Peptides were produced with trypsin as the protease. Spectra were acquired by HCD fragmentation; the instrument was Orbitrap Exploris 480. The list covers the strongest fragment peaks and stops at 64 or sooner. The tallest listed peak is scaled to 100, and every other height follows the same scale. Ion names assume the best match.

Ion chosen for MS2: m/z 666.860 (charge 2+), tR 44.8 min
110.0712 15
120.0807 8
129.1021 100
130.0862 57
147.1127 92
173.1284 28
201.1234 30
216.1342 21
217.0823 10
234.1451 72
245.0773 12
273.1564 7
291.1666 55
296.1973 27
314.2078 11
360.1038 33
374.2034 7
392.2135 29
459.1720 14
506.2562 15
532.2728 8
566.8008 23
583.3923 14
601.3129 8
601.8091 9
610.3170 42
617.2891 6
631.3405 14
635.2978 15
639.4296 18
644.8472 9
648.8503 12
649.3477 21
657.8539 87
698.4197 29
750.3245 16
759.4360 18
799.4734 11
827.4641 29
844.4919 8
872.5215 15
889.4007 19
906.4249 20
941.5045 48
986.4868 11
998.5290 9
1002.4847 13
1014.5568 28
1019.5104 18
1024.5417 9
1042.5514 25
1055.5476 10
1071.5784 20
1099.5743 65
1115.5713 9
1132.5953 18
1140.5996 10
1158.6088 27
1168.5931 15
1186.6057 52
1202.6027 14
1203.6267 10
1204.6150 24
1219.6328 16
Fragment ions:
- 147.1127: y1 +K
- 234.1451: y2 +S
- 291.1666: y3 +G
- 392.2135: y4 +T
- 506.2562: y5 +N
- 635.2978: y6 +E
- 750.3245: y7 +D
- 906.4249: y8 +R
- 1019.5104: y9 +I
- 1132.5953: y10 +L
- 566.8008: y10^2+
- 1219.6328: y11 +S
- 610.3170: y11^2+
- 201.1234: b2 +LS
- 314.2078: b3 +L
- 583.3923: b5 +IR
- 698.4197: b6 +D
- 827.4641: b7 +E
- 941.5045: b8 +N
- 1042.5514: b9 +T
- 1099.5743: b10 +G
- 1186.6057: b11 +S
- 129.1021: y1-H2O
- 130.0862: y1-NH3
- 216.1342: y2-H2O
- 273.1564: y3-H2O
- 374.2034: y4-H2O
- 617.2891: y6-H2O
- 889.4007: y8-NH3
- 1002.4847: y9-NH3
- 1115.5713: y10-NH3
- 1202.6027: y11-NH3
- 601.3129: y11-H2O^2+
- 601.8091: y11-NH3^2+
- 296.1973: b3-H2O
- 1024.5417: b9-H2O
- 1168.5931: b11-H2O
- 173.1284: a2
- 1014.5568: a9
- 1071.5784: a10
- 1158.6088: a11
- 657.8539: prec-H2O^2+
- 217.0823: int DE-CO
- 245.0773: int DE
Leading candidate: LSLIRDENTGSK
Confidence in the match: confident
Monoisotopic mass: 1331.7045 Da
Explained intensity: 82%
Backbone bonds with an ion: 11 of 11
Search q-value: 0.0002
Neutral mass: 1331.705 Da
Order taken from the database: none